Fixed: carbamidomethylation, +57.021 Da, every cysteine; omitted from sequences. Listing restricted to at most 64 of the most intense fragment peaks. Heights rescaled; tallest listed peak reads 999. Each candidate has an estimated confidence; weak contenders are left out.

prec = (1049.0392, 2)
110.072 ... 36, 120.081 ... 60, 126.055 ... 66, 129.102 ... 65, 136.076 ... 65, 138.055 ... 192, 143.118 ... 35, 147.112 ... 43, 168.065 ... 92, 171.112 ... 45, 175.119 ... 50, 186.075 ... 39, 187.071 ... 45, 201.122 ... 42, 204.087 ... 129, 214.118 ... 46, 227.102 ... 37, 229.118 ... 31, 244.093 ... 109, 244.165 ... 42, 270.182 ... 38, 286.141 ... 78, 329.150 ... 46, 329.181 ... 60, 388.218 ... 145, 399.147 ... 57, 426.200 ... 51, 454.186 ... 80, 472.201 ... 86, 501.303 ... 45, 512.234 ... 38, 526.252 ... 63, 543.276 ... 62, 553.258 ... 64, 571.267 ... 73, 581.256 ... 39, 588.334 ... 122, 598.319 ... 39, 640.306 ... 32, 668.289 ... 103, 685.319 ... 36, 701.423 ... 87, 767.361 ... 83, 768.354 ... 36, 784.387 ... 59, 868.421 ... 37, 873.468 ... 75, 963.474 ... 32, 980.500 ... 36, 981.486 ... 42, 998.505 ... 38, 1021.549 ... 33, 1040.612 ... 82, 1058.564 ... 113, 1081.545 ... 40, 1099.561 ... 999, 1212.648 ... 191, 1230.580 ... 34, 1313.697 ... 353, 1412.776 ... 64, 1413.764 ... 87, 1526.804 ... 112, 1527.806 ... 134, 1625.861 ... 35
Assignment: GEGLDVNVTLPEGDISISGPK (firm, 99%)
Error: +0.1 ppm
Matched intensity: 72%
Backbone bonds with an ion: 15 of 20
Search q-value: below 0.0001
Organism: Mus musculus
Neutral mass: 2096.064 Da
Order not fixed by the main ion series: G1-E2, L4-D5, P11-E12, G13-D14, S18-G19
Labelled peaks: y1-H2O (129.10); GL-CO internal (143.12); y1 (147.11); GL internal (171.11); b2 (187.07); VT internal (201.12); VN internal (214.12); PE internal (227.10); LD internal (229.12); b3 (244.09); y2 (244.17); GLD internal (286.14); y4 (388.22); PEGD internal (399.15); b5-H2O (454.19); b5 (472.20); y5 (501.30); PEGDI internal (512.23); a6 (543.28); b6-H2O (553.26); b6 (571.27); y6 (588.33); y12-NH3++ (598.32); b7-NH3 (668.29); b7 (685.32); y7 (701.42); b8-NH3 (767.36); b8 (784.39); y9 (873.47); b10-H2O (980.50); b10-NH3 (981.49); b10 (998.51); y11-H2O (1081.55); y11 (1099.56); y12 (1212.65); y13 (1313.70); y14 (1412.78); y15 (1526.80); y15 M+1 (1527.81); y16 (1625.86)

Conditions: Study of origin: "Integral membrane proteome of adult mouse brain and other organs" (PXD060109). Organism: Mus musculus. Conditions of this sample: genotype: wild type; material: lung; extract: integral membrane fraction (carbonate-extracted); time: adult. Enzyme used for proteolysis: trypsin.